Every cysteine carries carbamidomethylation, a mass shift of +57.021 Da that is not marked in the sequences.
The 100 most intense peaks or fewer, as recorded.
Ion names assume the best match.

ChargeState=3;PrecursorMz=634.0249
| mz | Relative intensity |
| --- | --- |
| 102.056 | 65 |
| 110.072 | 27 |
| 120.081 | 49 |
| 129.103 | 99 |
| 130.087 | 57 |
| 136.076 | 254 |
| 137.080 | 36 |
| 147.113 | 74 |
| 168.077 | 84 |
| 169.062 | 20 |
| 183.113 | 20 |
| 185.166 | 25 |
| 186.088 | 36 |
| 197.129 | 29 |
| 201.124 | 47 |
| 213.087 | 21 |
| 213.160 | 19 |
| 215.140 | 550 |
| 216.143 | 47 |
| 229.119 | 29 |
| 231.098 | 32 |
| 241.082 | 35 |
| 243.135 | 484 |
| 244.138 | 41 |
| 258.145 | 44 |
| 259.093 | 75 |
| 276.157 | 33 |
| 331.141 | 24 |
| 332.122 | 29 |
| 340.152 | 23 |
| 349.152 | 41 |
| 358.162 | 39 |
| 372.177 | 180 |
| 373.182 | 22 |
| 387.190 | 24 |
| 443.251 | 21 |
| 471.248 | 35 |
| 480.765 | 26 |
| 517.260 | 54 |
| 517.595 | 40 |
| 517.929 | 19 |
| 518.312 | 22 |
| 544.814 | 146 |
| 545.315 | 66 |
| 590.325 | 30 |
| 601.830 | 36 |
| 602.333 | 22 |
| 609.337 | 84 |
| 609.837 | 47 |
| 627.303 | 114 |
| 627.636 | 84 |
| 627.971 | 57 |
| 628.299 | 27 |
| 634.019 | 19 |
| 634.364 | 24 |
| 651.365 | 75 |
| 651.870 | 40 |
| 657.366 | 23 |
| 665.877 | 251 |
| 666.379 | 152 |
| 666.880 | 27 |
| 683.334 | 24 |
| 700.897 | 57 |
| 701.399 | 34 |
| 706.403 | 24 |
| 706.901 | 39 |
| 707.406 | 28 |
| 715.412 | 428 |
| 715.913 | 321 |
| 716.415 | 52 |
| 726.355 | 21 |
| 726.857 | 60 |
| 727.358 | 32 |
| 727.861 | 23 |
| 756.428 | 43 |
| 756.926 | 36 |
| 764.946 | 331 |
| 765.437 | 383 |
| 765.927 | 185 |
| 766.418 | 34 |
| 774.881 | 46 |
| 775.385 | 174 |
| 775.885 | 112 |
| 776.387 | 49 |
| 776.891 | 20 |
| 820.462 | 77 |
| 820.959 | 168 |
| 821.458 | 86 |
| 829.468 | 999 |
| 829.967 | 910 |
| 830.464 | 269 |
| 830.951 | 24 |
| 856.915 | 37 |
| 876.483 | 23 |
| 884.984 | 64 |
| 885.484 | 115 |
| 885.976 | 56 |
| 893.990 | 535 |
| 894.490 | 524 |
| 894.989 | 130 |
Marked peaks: 147.113 -> y1 +K, 544.814 -> y9++, 609.337 -> y10++ +E, 665.877 -> y11++ +L, 715.412 -> y12++ +V, 764.946 -> y13++ +V, 829.468 -> y14++ +E, 893.990 -> y15++ +E, 243.135 -> b2 +IE, 372.177 -> b3 +E, 471.248 -> b4 +V, 129.103 -> y1-H2O, 130.087 -> y1-NH3, 657.366 -> y11-NH3++, 706.403 -> y12-H2O++, 706.901 -> y12-NH3++, 756.428 -> y13-NH3++, 820.462 -> y14-H2O++, 820.959 -> y14-NH3++, 884.984 -> y15-H2O++, 885.484 -> y15-NH3++, 215.140 -> a2, 443.251 -> a4, 634.019 -> prec+++, 185.166 -> VL-CO internal, 201.124 -> EV-CO internal, 213.160 -> VL internal, 229.119 -> EV internal, 231.098 -> EE-CO internal, 241.082 -> EE-H2O internal, 259.093 -> EE internal, 340.152 -> EEV-H2O internal, 358.162 -> EEV internal, 102.056 -> immonium E, 216.143 -> a2 isotope, 244.138 -> b2 isotope, 373.182 -> b3 isotope, 545.315 -> y9++ isotope, 609.837 -> y10++ isotope, 666.379 -> y11++ isotope, 666.880 -> y11++ 2nd isotope, 707.406 -> y12-NH3++ isotope, 715.913 -> y12++ isotope, 716.415 -> y12++ 2nd isotope, 756.926 -> y13-NH3++ isotope, 821.458 -> y14-NH3++ isotope, 829.967 -> y14++ isotope, 830.464 -> y14++ 2nd isotope, 894.490 -> y15++ isotope, 894.989 -> y15++ 2nd isotope
Interpretation: IEEVVLEARTIERNTK
Match probability: 0.99
PTMs: none; Elemental formula: C81H142N24O28; Share of listed intensity explained: 74%; Protein: Glycogen debranching enzyme (AGL, P35573); Species: Homo sapiens; Order not shown by the fragments: A8-T15

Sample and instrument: The sample was taken from Homo sapiens. Sample conditions: method: Q Exactive, LC-MS/MS. Cleaved with trypsin. The technique used to fragment the peptides was HCD.